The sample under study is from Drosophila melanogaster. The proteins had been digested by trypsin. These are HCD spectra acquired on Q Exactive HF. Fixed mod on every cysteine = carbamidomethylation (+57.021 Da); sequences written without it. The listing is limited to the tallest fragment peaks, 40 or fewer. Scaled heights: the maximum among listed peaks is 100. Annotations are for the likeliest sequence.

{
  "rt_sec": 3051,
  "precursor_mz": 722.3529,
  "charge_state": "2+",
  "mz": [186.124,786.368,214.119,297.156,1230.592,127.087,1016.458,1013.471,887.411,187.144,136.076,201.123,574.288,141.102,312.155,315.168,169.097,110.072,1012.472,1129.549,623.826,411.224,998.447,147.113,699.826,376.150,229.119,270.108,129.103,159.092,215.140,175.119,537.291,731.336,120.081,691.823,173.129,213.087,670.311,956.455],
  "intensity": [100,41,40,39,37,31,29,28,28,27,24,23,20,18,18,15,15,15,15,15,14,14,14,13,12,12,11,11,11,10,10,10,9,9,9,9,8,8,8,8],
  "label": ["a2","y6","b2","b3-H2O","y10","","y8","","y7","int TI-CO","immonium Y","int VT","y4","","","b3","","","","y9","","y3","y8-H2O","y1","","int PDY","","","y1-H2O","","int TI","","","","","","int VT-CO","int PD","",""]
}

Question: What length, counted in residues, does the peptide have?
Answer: 12 amino acid residues.

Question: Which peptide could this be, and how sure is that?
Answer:
  NVTIETPDYYTK: almost certain

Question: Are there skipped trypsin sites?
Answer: None present.

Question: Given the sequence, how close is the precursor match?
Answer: By calculation the m/z is 722.3537, which means an error of -1.2 ppm.

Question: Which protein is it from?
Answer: Bent, isoform F (bt, D1YSG0), residues 4731 to 4742.